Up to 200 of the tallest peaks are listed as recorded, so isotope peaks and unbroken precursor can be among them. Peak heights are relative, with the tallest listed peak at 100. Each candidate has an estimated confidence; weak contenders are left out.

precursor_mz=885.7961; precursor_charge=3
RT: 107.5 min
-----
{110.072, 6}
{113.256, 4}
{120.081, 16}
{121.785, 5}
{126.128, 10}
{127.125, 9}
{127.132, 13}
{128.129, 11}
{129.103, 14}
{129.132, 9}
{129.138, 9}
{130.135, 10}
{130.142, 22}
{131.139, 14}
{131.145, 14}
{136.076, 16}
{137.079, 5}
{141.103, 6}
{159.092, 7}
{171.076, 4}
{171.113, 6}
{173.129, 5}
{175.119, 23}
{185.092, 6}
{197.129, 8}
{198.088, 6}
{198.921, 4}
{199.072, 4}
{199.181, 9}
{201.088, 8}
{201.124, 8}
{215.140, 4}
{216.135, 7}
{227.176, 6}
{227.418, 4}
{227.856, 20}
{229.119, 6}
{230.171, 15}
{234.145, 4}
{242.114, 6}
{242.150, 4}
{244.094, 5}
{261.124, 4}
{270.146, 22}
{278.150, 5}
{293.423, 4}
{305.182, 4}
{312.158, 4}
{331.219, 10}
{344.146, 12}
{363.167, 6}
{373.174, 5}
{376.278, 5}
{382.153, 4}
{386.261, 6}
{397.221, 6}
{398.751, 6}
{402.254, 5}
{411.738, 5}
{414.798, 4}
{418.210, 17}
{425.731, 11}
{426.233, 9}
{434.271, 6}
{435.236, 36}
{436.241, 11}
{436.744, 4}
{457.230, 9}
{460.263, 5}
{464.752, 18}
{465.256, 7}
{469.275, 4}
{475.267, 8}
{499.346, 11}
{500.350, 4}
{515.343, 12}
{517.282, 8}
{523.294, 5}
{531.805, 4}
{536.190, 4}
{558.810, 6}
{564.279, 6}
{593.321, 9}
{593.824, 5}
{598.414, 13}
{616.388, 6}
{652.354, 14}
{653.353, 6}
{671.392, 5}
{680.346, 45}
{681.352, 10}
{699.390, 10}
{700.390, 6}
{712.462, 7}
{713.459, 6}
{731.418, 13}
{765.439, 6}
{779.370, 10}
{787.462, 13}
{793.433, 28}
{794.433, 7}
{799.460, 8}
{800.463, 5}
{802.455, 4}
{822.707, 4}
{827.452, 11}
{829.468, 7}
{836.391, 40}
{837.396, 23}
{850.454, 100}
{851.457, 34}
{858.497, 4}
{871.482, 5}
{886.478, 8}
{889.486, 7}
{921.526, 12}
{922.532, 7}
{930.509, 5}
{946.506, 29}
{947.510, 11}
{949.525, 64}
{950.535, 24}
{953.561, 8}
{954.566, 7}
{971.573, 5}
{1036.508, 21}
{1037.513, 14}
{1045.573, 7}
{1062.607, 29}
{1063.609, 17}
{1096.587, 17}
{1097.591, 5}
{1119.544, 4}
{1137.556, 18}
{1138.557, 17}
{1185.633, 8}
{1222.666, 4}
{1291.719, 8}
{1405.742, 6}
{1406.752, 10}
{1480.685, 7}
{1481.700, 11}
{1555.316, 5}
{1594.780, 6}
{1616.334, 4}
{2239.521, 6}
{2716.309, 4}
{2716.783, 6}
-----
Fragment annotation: reporter ion 126.128, reporter ion 127.125, reporter ion 127.132, reporter ion 128.129, reporter ion 129.132, reporter ion 129.138, reporter ion 130.135, reporter ion 130.142, reporter ion 131.139, reporter ion 131.145, immonium Y 136.076, immonium Y iso1 137.079, int(IG) 171.113, int(SL-CO) 173.129, y1 175.119, int(LT-H2O) 197.129, int(LI-CO) 199.181, int(SL) 201.124, int(LT) 215.140, int(LI) 227.176, int(ID) 229.119, tag ion 230.171, int(NE) 244.094, int(PY) 261.124, b1 331.219, int(IDD) 344.146, y3-NH3 418.210, y3 435.236, y3 iso1 436.241, int(LIDD) 457.230, b2 460.263, b3 517.282, y4 564.279, a4 652.354, a4 iso1 653.353, b4 680.346, b4 iso1 681.352, a5 765.439, y6 779.370, b5 793.433, b5 iso1 794.433, y7 836.391, y7 iso1 837.396, b6 850.454, b6 iso1 851.457, a7 921.526, a7 iso1 922.532, b7 949.525, b7 iso1 950.535, y9 1036.508, y9 iso1 1037.513, b8 1062.607, b8 iso1 1063.609, y10-H2O 1119.544, y10 1137.556, y10 iso1 1138.557, b11 1405.742, b11 iso1 1406.752, y13 1480.685, y13 iso1 1481.700
Peptide: [+229.1629]-TEGYIGVLIDDLTSLGTNEPYR
Probability correct: 99%
Calculated monoisotopic mass: 2654.3642 Da | Precursor error: +0.8 ppm | Share of listed intensity explained: 59% | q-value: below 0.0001 | From protein: GH24245p (Dmel\CG4610, Q9W245) | Protein positions: 437-458 | Residues the ladder does not order: S14-L15, T17-N18, P20-Y21

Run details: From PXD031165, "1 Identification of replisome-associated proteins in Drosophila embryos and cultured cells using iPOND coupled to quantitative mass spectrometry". Species sampled: Drosophila melanogaster. Conditions of this sample: extract: iPOND streptavidin pull-down of EdU-labelled nascent chromatin; multiplexed conditions: EdU pulse and thymidine chase replicates. The digestion used trypsin. Acquired with HCD fragmentation.